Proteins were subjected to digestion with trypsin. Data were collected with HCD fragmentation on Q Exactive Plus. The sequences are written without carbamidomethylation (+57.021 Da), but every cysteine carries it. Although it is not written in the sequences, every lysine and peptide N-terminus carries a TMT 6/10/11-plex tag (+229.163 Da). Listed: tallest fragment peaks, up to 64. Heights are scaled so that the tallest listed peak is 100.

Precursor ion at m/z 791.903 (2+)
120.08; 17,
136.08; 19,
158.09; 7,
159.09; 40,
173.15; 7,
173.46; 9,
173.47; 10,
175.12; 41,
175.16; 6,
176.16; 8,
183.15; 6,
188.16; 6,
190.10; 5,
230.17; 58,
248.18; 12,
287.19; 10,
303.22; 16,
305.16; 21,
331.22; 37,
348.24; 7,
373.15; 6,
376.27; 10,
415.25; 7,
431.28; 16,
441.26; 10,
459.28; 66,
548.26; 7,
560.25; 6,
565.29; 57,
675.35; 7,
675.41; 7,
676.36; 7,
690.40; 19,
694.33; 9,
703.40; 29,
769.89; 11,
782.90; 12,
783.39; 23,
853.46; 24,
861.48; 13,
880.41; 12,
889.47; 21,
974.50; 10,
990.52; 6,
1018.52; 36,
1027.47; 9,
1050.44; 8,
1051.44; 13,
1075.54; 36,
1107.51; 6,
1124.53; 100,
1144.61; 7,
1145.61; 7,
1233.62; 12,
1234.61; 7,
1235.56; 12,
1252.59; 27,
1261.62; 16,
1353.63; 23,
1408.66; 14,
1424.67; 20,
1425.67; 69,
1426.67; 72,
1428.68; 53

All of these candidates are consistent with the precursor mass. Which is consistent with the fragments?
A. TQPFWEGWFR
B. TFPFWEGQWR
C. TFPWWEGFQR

A (TQPFWEGWFR). The counts of b and y ions that match are 14 for A, 4 for B and 4 for C.

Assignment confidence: 99%
Ions assigned: 175.12 (y1) | 565.29 (y4) | 694.33 (y5) | 880.41 (y6) | 1027.47 (y7) | 1124.53 (y8) | 1252.59 (y9) | 331.22 (b1) | 459.28 (b2) | 703.40 (b4) | 889.47 (b5) | 1018.52 (b6) | 1075.54 (b7) | 1261.62 (b8) | 158.09 (y1-NH3) | 305.16 (y2-NH3) | 548.26 (y4-NH3) | 1107.51 (y8-NH3) | 1235.56 (y9-NH3) | 441.26 (b2-H2O) | 303.22 (a1) | 431.28 (a2) | 861.48 (a5) | 990.52 (a6) | 1233.62 (a8) | 782.90 (prec-H2O^2+) | 783.39 (prec-NH3^2+) | 373.15 (int(WEG)) | 560.25 (int(PFWE)) | 120.08 (F immonium) | 159.09 (W immonium) | 230.17 (cleaved tag)
Another precursor seems to contribute: SPYIYPLYGLGELPQGFAR, charge 3, m/z 790.76; its peaks: 690.40 (b4) | 853.46 (b5) | 974.50 (y9) | 1144.61 (y11)